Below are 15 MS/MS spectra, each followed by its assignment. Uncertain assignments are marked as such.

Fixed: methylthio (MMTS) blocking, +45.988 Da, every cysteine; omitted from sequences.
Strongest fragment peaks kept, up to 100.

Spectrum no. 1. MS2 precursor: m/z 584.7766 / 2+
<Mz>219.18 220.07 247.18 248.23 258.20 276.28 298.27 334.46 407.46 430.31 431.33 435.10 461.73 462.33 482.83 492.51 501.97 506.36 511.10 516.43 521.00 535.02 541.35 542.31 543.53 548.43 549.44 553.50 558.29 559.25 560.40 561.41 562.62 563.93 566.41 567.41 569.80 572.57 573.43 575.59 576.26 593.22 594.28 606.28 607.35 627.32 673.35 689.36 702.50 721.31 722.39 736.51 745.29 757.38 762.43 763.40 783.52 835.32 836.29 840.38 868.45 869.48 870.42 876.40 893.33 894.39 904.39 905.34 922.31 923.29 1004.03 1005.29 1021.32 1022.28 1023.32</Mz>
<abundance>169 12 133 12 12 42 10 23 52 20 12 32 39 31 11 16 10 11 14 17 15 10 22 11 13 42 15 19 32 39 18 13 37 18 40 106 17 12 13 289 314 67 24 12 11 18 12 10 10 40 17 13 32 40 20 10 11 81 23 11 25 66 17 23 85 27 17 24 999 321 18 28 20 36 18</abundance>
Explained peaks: 922.31 [y7], 923.29 [y7 13C], 575.59 [parent-H2O^2], 219.18 [a2], 247.18 [b2], 893.33 [b7], 835.32 [y6], 593.22 [y4], 721.31 [y5], 461.73 [y7^2], 559.25 [b5-NH3], 1022.28 [b8], 558.29 [b5-H2O], 745.29 [b6-NH3], 1005.29 [b8-NH3], 894.39 [b7 13C], 594.28 [y4 13C], 905.34 [y7-NH3], 836.29 [y6 13C], 876.40 [b7-NH3], 430.31 [b4-H2O], 1023.32 [b8 13C], 560.40 [b5-NH3 13C], 722.39 [y5 13C]
Possible peptides: {"FVSNQWMEK": "99%"}
Theoretical neutral mass: 1167.5383 Da | Bonds covered: 6 of 8

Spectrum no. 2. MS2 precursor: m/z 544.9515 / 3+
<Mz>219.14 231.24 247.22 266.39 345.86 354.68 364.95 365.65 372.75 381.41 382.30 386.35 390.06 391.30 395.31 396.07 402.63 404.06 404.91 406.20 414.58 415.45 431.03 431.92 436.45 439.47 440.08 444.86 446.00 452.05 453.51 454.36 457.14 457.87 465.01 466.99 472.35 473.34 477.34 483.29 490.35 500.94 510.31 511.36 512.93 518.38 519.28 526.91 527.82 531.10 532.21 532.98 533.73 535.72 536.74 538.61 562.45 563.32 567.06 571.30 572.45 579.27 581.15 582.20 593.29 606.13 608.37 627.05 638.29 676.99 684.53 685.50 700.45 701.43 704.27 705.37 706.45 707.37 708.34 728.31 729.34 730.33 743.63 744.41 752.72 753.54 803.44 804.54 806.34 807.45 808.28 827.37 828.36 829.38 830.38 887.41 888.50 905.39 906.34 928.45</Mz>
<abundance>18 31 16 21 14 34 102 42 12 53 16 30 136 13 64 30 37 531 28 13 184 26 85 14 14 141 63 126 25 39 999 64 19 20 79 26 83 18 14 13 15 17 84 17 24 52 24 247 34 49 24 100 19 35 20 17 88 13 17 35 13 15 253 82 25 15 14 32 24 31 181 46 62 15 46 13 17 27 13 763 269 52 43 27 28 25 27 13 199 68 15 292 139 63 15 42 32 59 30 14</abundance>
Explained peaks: 453.51 [b8^2], 728.31 [y6], 404.06 [b7^2], 827.37 [y7], 729.34 [y6 13C], 581.15 [y5], 526.91 [b9^2], 806.34 [b7], 414.58 [y7^2], 684.53 [y12^2], 828.36 [y7 13C], 562.45 [b10^2], 510.31 [y4], 582.20 [y5 13C], 807.45 [b7 13C], 905.39 [b8], 887.41 [b8-H2O], 906.34 [b8 13C], 707.37 [b6], 593.29 [b5], 511.36 [y4 13C], 708.34 [b6 13C]
Possible peptides: {"KHPTENVVFAEFSK": "99%"}
Theoretical neutral mass: 1631.8308 Da | Bonds covered: 7 of 13

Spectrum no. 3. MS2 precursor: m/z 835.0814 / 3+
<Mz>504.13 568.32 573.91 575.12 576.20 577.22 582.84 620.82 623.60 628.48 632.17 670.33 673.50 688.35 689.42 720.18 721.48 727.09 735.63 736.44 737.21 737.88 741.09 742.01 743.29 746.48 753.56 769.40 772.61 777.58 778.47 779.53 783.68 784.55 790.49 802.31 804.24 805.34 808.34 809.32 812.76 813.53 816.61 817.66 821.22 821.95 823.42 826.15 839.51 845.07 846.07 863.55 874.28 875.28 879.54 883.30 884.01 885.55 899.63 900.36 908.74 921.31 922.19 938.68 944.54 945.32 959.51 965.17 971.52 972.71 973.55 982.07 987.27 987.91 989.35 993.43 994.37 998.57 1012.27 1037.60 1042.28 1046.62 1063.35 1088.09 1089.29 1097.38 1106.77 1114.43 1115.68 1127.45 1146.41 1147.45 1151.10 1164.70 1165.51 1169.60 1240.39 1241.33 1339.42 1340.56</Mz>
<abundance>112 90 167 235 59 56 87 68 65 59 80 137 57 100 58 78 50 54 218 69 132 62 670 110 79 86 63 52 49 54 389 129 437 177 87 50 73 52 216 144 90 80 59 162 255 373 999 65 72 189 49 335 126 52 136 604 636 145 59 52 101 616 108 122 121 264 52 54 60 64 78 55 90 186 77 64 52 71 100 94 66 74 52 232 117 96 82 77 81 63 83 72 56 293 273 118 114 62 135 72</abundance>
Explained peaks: 778.47 [y6], 863.55 [b15^2], 1164.70 [y10], 808.34 [b7-H2O], 809.32 [b7-H2O 13C], 670.33 [b5 or b11^2], 879.54 [y7], 779.53 [y6 13C], 1097.38 [y19^2], 568.32 [y4], 582.84 [y10^2], 746.48 [y13^2], 1106.77 [b19-H2O^2], 1115.68 [b19^2], 1046.62 [y18^2], 839.51 [y14^2], 1127.45 [b9], 982.07 [y17^2]
Possible peptides: {"FYTEEGVWDLVGNNTPIFFVR": "99%"}
Theoretical neutral mass: 2502.2220 Da | Bonds covered: 11 of 20

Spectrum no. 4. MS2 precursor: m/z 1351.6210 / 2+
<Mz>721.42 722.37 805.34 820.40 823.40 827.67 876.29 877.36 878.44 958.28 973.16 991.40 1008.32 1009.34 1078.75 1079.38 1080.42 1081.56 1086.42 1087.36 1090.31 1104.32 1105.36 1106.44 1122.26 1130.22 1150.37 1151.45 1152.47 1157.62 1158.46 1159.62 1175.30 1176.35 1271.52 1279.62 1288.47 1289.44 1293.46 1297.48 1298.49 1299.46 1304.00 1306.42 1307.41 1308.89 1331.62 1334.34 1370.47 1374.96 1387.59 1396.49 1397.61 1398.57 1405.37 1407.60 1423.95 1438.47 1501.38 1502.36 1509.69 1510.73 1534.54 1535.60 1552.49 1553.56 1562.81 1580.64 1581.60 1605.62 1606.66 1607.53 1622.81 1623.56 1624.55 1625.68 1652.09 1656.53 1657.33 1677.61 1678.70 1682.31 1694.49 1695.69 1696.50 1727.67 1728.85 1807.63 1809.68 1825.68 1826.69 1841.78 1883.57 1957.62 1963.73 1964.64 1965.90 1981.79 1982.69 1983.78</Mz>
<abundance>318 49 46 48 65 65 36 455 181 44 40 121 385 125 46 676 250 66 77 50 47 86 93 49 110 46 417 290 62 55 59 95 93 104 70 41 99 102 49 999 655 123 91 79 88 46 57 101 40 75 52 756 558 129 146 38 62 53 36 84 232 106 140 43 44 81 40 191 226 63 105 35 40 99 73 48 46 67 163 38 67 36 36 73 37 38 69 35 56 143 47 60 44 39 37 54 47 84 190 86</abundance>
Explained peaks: 1297.48 [y12], 1396.49 [y13], 1079.38 [y10], 1298.49 [y12 13C], 1397.61 [y13 13C], 877.36 [y8], 1150.37 [y11], 1008.32 [y9], 1151.45 [y11 13C], 1080.42 [y10 13C], 1509.69 [y14], 1581.60 [y15 13C], 1580.64 [y15], 878.44 [y8 13C], 1825.68 [b17], 1534.54 [b14-H2O], 1009.34 [y9 13C], 991.40 [y9-NH3], 1122.26 [b10], 1510.73 [y14 13C], 1606.66 [b15-NH3], 1176.35 [b11-NH3], 1289.44 [b12-NH3], 1288.47 [b12-H2O], 1623.56 [b15], 1105.36 [b10-NH3], 1175.30 [b11-H2O], 1104.32 [b10-H2O], 1981.79 [b19], 1306.42 [b12], 1624.55 [b15 13C], 1605.62 [b15-H2O], 1841.78 [y17], 1387.59 [b13-H2O], 1106.44 [b10-NH3 13C], 820.40 [y7], 1826.69 [b17 13C], 958.28 [b9-NH3], 1552.49 [b14], 1677.61 [b16-NH3], 1727.67 [y16], 1963.73 [b19-H2O], 1807.63 [b17-H2O], 1607.53 [b15-NH3 13C]
Possible peptides: {"SVLDDSEDNFAIVFAAMGVNMETAR": "99%"}
Theoretical neutral mass: 2701.2364 Da | Bonds covered: 12 of 24

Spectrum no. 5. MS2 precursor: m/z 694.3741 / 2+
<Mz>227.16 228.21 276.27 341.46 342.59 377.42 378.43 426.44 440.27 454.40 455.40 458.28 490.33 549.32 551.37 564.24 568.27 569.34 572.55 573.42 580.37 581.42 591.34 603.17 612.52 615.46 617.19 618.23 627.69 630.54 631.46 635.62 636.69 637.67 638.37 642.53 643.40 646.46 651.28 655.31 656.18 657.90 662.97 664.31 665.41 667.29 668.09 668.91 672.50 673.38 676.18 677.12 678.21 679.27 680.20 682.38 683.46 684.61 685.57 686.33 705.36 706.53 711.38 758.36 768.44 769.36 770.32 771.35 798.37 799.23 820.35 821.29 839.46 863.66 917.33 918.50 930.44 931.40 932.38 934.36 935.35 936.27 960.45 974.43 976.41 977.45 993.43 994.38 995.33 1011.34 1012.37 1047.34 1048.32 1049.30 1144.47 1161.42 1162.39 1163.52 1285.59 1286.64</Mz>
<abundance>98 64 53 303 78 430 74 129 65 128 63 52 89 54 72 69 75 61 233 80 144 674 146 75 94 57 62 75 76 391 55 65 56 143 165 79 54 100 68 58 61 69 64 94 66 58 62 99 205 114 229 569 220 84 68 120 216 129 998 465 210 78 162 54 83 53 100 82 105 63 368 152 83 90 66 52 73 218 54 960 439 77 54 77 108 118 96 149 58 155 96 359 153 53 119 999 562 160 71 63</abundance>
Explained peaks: 1161.42 [y10], 685.57 [parent-H2O^2], 934.36 [y8], 581.42 [y10^2], 1162.39 [y10 13C], 935.35 [y8 13C], 377.42 [y3], 820.35 [y7], 1047.34 [y9], 341.46 [b3], 683.46 [b6], 705.36 [y6], 1011.34 [b9], 1048.32 [y9 13C], 821.29 [y7 13C], 994.38 [b9-NH3], 591.34 [y5], 454.40 [b4], 1144.47 [y10-NH3], 227.16 [b2], 1012.37 [b9 13C], 993.43 [b9-H2O], 490.33 [y4], 706.53 [y6 13C], 568.27 [b5], 378.43 [y3 13C], 551.37 [b5-NH3], 917.33 [y8-NH3], 995.33 [b9-NH3 13C], 655.31 [a6], 276.27 [y2]
Possible peptides: {"IINLNDNTITEK": "99%"}
Theoretical neutral mass: 1386.7355 Da | Bonds covered: 9 of 11

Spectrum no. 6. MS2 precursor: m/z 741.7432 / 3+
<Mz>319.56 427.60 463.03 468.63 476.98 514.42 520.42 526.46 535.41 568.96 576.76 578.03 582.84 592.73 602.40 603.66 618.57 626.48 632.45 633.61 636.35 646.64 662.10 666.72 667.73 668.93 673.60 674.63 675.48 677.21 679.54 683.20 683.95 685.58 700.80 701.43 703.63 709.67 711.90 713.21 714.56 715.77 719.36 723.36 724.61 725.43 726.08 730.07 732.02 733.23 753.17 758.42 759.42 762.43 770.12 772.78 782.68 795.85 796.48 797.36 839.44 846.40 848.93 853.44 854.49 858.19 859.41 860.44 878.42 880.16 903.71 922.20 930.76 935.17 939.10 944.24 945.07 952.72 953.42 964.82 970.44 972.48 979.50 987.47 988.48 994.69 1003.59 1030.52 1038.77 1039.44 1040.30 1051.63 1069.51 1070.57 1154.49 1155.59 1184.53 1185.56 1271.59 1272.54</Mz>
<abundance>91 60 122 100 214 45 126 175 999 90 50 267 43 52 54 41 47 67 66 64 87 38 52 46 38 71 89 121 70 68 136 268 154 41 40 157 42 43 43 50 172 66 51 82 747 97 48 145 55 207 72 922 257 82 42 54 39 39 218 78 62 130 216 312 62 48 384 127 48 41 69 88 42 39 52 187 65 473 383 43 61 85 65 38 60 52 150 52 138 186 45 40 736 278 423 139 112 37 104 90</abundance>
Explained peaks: 535.41 [y10^2], 758.42 [y7], 724.61 [b14-H2O^2], 1069.51 [y10], 1154.49 [b11], 859.41 [y8], 953.42 [b18^2], 853.44 [b8], 1070.57 [y10 13C], 578.03 [b11^2], 759.42 [y7 13C], 796.48 [b7], 476.98 [b9^2], 733.23 [b14^2], 1039.44 [b10 or b20^2], 526.46 [y10-H2O^2], 714.56 [y14^2], 701.43 [y6], 1003.59 [b19^2], 1155.59 [b11 13C], 860.44 [y8 13C], 520.42 [b10^2], 1184.53 [y11], 1271.59 [y12], 1272.54 [y12 13C], 568.96 [b11-H2O^2], 636.35 [y12^2], 972.48 [y9], 797.36 [b7 13C], 626.48 [b12^2], 854.49 [b8 13C], 592.73 [y11^2], 1185.56 [y11 13C]
Possible peptides: {"VRAENLLGVSDPLTGPWVTAK": "99%"}
Theoretical neutral mass: 2222.2059 Da | Bonds covered: 11 of 20

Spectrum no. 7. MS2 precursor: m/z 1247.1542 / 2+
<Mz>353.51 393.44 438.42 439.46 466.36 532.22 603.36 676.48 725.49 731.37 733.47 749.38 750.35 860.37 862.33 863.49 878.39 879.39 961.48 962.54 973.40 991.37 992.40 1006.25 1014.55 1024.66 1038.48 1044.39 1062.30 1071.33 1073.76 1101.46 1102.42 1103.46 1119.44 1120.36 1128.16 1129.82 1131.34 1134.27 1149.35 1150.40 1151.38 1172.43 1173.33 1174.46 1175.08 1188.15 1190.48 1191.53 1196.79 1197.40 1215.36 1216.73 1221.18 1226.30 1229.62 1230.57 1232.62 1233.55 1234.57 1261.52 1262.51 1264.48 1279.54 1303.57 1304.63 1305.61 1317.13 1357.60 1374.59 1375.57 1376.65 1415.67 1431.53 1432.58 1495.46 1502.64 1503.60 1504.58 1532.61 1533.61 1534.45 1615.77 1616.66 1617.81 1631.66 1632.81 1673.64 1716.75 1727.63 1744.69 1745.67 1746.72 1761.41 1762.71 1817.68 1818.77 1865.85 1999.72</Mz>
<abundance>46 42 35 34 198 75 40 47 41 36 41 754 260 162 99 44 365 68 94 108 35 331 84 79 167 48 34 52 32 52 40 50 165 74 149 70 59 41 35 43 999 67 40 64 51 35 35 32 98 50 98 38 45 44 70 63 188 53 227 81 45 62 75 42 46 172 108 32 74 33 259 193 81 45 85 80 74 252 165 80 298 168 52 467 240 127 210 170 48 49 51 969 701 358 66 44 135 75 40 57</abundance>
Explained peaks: 1744.69 [b16], 749.38 [y7], 1745.67 [b16 13C], 1615.77 [b15], 878.39 [y8], 991.37 [y9], 1532.61 [y14], 750.35 [y7 13C], 1374.59 [b13], 1502.64 [b14], 1616.66 [b15 13C], 1232.62 [y11], 1631.66 [y15], 466.36 [b4], 1375.57 [b13 13C], 1303.57 [y12], 1632.81 [y15 13C], 1533.61 [y14 13C], 1014.55 [y19^2], 1503.60 [b14 13C], 1102.42 [y10-NH3], 860.37 [y8-H2O], 1119.44 [y10], 1817.68 [y17], 1304.63 [y12 13C], 862.33 [b8], 1190.48 [b11], 1196.79 [y22^2], 961.48 [b9], 1431.53 [y13], 992.40 [y9 13C], 1233.55 [y11 13C], 1432.58 [y13 13C], 1818.77 [y17 13C], 1103.46 [y10-NH3 13C], 1120.36 [y10 13C], 879.39 [y8 13C], 1172.43 [b11-H2O], 1261.52 [b12], 1128.16 [y21^2], 1044.39 [b10-H2O], 1727.63 [b16-NH3], 1101.46 [y10-H2O], 1191.53 [b11 13C], 863.49 [b8 13C], 733.47 [b7], 731.37 [y7-H2O], 973.40 [y9-H2O], 1357.60 [b13-NH3]
Possible peptides: {"THNIPLGEVTQALQLEPSAFEAK": "99%"}
Theoretical neutral mass: 2492.2911 Da | Bonds covered: 14 of 22

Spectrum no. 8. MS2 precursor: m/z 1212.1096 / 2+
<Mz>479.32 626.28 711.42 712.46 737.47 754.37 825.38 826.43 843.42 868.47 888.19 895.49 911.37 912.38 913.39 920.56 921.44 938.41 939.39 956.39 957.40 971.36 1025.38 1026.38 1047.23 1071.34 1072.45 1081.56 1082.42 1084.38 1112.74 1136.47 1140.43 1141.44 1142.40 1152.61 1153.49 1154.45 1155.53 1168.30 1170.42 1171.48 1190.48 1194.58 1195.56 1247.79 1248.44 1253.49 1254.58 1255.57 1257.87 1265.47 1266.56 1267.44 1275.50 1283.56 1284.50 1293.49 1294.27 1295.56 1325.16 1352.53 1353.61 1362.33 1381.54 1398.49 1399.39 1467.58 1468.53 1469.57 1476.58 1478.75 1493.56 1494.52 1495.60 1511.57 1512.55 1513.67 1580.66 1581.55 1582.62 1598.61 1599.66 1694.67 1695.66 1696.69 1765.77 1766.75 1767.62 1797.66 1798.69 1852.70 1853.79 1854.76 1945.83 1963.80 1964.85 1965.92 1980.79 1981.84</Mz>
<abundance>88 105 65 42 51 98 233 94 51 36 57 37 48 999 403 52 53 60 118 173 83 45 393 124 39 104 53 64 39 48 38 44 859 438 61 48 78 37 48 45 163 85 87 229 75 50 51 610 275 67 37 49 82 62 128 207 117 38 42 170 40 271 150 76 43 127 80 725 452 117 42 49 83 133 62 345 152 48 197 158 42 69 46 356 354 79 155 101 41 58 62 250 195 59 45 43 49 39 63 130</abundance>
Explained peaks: 912.38 [y8], 1140.43 [y10], 1467.58 [y13], 1253.49 [y11], 1468.53 [y13 13C], 1141.44 [y10 13C], 913.39 [y8 13C], 1025.38 [y9], 1694.67 [y15], 1695.66 [y15 13C], 1511.57 [b15], 1254.58 [y11 13C], 1352.53 [y12], 1852.70 [y17], 825.38 [y7], 1283.56 [b13], 1580.66 [y14], 1853.79 [y17 13C], 956.39 [b10], 1170.42 [b12], 1581.55 [y14 13C], 1765.77 [y16], 1512.55 [b15 13C], 1353.61 [y12 13C], 1494.52 [b15-NH3], 1398.49 [b14], 1026.38 [y9 13C], 939.39 [b10-NH3], 1284.50 [b13 13C], 626.28 [y5], 1071.34 [b11], 1766.75 [y16 13C], 754.37 [y6], 826.43 [y7 13C], 1171.48 [b12 13C], 1493.56 [b15-H2O], 957.40 [b10 13C], 1266.56 [b13-NH3], 1399.39 [b14 13C], 1153.49 [b12-NH3], 1598.61 [b16], 1980.79 [y18], 1267.44 [b13-NH3 13C], 1798.69 [b18 13C], 1495.60 [b15-NH3 13C], 938.41 [b10-H2O], 1797.66 [b18], 1072.45 [b11 13C], 1265.47 [b13-H2O], 1964.85 [y18-NH3 13C], 1599.66 [b16 13C], 1963.80 [y18-NH3], 1381.54 [b14-NH3], 1154.45 [b12-NH3 13C]
Possible peptides: {"AQSGVQSANIDVIDISAQFFGQK": "99%"}
Theoretical neutral mass: 2422.2129 Da | Bonds covered: 14 of 22

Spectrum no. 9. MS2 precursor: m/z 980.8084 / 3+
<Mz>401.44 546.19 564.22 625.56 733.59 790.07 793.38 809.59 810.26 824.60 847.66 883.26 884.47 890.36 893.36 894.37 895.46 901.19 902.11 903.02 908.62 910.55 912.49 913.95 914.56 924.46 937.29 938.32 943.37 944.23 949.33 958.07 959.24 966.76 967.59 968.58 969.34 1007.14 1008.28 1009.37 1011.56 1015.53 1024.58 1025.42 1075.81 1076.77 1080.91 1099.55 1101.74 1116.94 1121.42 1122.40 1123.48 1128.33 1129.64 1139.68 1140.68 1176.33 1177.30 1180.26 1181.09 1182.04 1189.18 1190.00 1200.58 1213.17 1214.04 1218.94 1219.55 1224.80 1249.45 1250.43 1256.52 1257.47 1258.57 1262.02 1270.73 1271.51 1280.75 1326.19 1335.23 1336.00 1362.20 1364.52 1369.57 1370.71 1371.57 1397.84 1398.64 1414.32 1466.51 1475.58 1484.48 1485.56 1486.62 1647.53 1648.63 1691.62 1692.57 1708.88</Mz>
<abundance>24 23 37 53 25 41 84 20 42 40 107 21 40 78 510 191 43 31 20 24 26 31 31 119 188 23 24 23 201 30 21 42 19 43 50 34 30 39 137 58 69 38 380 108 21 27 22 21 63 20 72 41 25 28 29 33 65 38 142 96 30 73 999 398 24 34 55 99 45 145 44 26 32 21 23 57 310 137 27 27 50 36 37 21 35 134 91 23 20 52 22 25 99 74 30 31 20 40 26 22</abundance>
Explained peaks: 1189.18 [y20^2], 893.36 [y8], 1024.58 [b17^2], 1270.73 [y21^2], 943.37 [y24^3], 894.37 [y8 13C], 1008.28 [y9], 1370.71 [y23^2], 847.66 [y21^3], 1180.26 [y20-H2O^2], 793.38 [y20^3], 1121.42 [y10], 1011.56 [y17^2], 1140.68 [y19^2], 1009.37 [y9 13C], 1414.32 [y24^2], 1335.23 [y22^2], 1249.45 [y11], 1122.40 [y10 13C], 1691.62 [b14], 564.22 [b5], 1692.57 [b14 13C], 1250.43 [y11 13C], 1475.58 [b12], 546.19 [b5-H2O], 1364.52 [y12]
Possible peptides: {"LSAEYPEEWKEITDKLDPTGEQYAK": "99%"}
Theoretical neutral mass: 2939.4076 Da | Bonds covered: 13 of 24

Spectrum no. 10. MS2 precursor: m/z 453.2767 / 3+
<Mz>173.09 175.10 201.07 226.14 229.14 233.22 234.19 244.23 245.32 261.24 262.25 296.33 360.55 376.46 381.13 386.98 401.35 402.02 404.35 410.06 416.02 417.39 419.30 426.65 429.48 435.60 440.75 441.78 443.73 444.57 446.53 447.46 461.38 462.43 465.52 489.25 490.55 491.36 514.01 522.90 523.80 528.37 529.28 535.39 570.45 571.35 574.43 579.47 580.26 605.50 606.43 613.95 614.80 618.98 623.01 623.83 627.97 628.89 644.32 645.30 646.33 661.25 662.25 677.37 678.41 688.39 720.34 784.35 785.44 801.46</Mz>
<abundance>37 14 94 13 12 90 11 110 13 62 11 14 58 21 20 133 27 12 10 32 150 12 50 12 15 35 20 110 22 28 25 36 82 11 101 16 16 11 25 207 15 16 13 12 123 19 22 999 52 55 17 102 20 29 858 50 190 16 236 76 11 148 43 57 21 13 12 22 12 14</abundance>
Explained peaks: 579.47 [y10^2], 623.01 [y11^2], 522.90 [y9^2], 416.02 [y11^3], 386.98 [y10^3], 570.45 [y10-H2O^2], 613.95 [y11-H2O^2], 465.52 [y8^2], 201.07 [b2], 461.38 [y4], 574.43 [y5], 462.43 [y4 13C]
Possible peptides: {"LSLDKLNLTGKR": "99%"}
Theoretical neutral mass: 1356.8089 Da | Bonds covered: 6 of 11

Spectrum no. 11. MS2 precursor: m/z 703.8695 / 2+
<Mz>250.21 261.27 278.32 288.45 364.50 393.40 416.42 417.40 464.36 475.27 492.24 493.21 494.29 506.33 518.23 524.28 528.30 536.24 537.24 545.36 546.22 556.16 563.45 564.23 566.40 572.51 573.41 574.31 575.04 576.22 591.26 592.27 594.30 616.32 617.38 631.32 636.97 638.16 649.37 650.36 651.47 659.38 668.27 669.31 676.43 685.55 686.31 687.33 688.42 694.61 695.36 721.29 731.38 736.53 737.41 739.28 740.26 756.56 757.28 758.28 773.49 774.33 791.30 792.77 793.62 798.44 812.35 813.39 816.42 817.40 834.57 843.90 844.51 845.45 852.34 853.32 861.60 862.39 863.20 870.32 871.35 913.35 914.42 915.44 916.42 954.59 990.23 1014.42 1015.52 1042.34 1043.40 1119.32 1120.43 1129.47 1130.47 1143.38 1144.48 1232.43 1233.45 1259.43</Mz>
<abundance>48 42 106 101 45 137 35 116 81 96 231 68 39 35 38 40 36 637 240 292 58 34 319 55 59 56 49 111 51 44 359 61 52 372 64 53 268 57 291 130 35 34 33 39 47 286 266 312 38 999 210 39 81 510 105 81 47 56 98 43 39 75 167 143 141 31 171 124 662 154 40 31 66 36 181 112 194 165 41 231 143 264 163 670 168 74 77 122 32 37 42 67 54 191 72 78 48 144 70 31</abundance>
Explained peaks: 694.61 [parent-H2O^2], 915.44 [y8], 816.42 [y7], 616.32 [y5], 591.26 [b5], 687.33 [b6-NH3], 545.36 [y4], 492.24 [b4], 1129.47 [y10], 916.42 [y8 13C], 791.30 [b7], 817.40 [y7 13C], 1232.43 [b11], 1014.42 [y9], 417.40 [y3], 574.31 [b5-NH3], 278.32 [b2], 475.27 [b4-NH3], 774.33 [b7-NH3], 1130.47 [y10 13C], 1233.45 [b11 13C], 493.21 [b4 13C], 844.51 [b8-H2O], 617.38 [y5 13C], 592.27 [b5 13C], 546.22 [y4 13C], 250.21 [a2], 773.49 [b7-H2O], 688.42 [b6-NH3 13C], 528.30 [y4-NH3], 1015.52 [y9 13C], 798.44 [y7-H2O]
Possible peptides: {"NYDVVLSAQEIR": "99%"}
Theoretical neutral mass: 1405.7201 Da | Bonds covered: 8 of 11

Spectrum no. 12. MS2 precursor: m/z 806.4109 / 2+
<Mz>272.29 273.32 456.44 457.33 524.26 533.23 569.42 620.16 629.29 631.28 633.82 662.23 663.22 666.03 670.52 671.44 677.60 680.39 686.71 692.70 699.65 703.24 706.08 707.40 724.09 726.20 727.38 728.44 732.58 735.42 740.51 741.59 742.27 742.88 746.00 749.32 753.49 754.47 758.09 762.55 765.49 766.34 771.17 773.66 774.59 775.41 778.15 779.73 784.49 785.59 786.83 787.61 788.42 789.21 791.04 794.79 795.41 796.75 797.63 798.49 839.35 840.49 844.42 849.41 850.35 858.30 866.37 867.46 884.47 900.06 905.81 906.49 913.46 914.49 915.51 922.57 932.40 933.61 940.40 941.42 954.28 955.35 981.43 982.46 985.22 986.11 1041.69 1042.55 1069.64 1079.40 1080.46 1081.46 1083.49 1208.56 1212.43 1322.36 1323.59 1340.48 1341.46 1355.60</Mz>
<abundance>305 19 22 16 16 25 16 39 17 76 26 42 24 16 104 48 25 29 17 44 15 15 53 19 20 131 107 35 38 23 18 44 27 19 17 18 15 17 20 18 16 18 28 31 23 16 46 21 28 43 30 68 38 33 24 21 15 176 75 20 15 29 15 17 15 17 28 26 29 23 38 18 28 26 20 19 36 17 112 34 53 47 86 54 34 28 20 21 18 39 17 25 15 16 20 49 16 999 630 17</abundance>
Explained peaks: 1340.48 [b11], 1341.46 [b11 13C], 272.29 [y2], 981.43 [b8], 631.28 [y5], 982.46 [b8 13C], 662.23 [b5-H2O], 1079.40 [y9], 932.40 [y8], 680.39 [b5], 533.23 [b4], 1080.46 [y9 13C]
Possible peptides: {"KEFKFETAPFDPR": "98%"}
Theoretical neutral mass: 1610.8093 Da | Bonds covered: 4 of 12

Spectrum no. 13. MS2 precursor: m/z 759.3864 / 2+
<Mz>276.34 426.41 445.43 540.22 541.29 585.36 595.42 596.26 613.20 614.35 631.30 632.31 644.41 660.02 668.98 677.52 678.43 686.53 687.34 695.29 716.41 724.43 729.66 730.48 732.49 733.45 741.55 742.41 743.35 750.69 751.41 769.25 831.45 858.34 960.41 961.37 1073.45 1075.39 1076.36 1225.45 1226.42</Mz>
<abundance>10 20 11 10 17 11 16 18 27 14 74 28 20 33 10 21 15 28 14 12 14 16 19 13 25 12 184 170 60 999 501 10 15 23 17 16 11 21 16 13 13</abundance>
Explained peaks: -
Possible peptides: no confident match

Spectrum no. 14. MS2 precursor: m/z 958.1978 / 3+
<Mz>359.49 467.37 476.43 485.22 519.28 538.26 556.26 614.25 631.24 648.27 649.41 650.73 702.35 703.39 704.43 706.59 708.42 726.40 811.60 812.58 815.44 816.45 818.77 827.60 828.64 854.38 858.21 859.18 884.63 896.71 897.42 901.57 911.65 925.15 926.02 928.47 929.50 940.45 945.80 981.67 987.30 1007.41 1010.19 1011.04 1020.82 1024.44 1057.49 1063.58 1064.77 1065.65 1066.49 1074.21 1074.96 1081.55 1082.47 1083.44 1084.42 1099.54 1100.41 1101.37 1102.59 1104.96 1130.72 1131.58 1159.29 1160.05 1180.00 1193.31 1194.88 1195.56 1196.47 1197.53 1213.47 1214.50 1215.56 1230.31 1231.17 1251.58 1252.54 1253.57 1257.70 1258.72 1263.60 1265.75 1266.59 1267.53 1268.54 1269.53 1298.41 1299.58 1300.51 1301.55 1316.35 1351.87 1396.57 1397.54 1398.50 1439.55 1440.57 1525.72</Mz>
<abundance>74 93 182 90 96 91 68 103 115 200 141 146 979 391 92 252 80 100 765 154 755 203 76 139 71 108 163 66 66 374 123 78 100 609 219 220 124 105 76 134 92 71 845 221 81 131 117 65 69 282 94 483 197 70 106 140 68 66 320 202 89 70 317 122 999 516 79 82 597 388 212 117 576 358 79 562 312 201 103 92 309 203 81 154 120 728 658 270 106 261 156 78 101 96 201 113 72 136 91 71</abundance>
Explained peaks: 1159.29 [y23^2], 1010.19 [y20^2], 811.60 [y15^2], 925.15 [y18^2], 1194.88 [y24^2], 1230.31 [y25^2], 1074.21 [y21^2], 896.71 [y17^2], 1130.72 [y22^2], 1257.70 [y11], 706.59 [y13^2], 1258.72 [y11 13C], 1251.58 [b15], 858.21 [b20^2], 1265.75 [y26^2], 981.67 [y19^2], 1024.44 [b12], 1057.49 [y9], 854.38 [b10], 1252.54 [b15 13C], 1316.35 [y27^2], 911.65 [b11], 726.40 [b9], 1351.87 [y28^2], 538.26 [b7-H2O], 485.22 [b6], 708.42 [b9-H2O], 901.57 [y28^3], 1007.41 [b12-NH3], 1081.55 [b13], 556.26 [b7], 1063.58 [b13-H2O]
Possible peptides: {"VAATAAAGIQGLGGLPLGPVTNEDIKVPDK": "99%"}
Theoretical neutral mass: 2871.5706 Da | Bonds covered: 17 of 29

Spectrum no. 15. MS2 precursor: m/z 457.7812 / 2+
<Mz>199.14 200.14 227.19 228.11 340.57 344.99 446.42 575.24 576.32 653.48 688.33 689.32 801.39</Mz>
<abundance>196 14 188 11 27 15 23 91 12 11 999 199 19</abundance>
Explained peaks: 688.33 [y6], 689.32 [y6 13C], 199.14 [a2], 227.19 [b2], 575.24 [y5], 340.57 [b3], 446.42 [y4], 576.32 [y5 13C], 653.48 [b6]
Possible peptides: {"LIIEAIDK": "98%"}
Theoretical neutral mass: 913.5484 Da | Bonds covered: 4 of 7

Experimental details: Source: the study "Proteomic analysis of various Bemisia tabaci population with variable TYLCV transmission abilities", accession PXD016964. The analysed material came from Bemisia tabaci. Experimental condition: material: whole adult insects; medium: cotton seedlings. Cleavage enzyme: trypsin. The data come from LTQ Orbitrap Velos. Fragments were measured at unit resolution, so match them within 0.5 m/z.